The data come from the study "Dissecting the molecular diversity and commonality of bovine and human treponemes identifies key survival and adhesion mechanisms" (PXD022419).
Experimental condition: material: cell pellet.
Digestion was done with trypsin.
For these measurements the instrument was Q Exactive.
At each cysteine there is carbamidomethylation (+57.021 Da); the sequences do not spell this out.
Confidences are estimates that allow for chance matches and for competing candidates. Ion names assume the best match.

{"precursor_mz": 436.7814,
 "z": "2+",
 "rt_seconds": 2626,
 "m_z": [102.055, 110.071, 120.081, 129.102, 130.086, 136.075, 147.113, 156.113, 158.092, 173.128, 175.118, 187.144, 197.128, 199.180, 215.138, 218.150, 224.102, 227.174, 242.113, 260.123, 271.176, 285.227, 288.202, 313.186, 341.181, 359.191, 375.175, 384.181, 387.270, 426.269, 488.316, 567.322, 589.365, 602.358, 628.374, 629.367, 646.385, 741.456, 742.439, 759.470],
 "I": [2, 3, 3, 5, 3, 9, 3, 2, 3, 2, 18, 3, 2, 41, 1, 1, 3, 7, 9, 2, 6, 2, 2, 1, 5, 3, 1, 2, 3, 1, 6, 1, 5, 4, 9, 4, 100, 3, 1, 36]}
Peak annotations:
175.118  y_1 +R
288.202  y_2 +L
387.270  y_3 +V
488.316  y_4 +T
589.365  y_5 +T
646.385  y_6 +G
759.470  y_7 +L
227.174  b_2 +IL
158.092  y_1-NH3
271.176  y_2-NH3
628.374  y_6-H2O
741.456  y_7-H2O
742.439  y_7-NH3
199.180  a_2
242.113  internal GTT-H2O
260.123  internal GTT
359.191  internal GTTV
Proposed sequence: ILGTTVLR (confident)
Mods: none
Monoisotopic mass: 871.5491 Da
Precursor mass error: -1.0 ppm
Intensity explained: 80%
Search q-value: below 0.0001
Source protein: Signal peptidase I (HMPREF9195_00107, A0AA87NSA9)
Protein positions: 559-566
Order taken from the database: none